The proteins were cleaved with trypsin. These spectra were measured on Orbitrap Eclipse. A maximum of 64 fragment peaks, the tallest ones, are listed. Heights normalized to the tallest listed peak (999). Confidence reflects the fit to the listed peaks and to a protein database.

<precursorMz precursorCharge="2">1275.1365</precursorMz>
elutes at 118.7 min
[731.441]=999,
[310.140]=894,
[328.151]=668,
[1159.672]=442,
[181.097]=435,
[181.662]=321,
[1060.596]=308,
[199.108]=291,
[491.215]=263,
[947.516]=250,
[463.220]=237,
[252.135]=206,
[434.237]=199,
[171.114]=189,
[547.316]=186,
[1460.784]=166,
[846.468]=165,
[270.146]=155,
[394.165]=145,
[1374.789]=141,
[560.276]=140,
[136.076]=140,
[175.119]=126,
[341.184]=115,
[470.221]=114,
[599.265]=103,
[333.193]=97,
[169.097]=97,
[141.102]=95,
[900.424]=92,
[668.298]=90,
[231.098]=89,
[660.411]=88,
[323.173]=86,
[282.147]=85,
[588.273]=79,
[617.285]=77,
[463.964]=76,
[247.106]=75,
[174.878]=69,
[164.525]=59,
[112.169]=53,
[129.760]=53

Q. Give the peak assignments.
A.
175.119: y1
333.193: y3
434.237: y4
547.316: y5
660.411: y6
731.441: y7
846.468: y8
947.516: y9
1060.596: y10
1159.672: y11
1460.784: y14
199.108: b2
328.151: b3
491.215: b4
588.273: b5
181.097: b2-18
310.140: b3-18
171.114: a2
463.220: a4
560.276: a5
141.102: int. PA-28
169.097: int. PA
231.098: int. TE
252.135: int. PAT-18
270.146: int. PAT
341.184: int. PATA
470.221: int. PATAE
599.265: int. PATAEE
136.076: immonium Y

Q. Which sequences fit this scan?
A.
* PTEYPATAEESVDVITDALLTASR (0.99)

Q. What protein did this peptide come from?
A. Probable transcriptional regulatory protein (Rv1404, P71672), residues 3 to 26.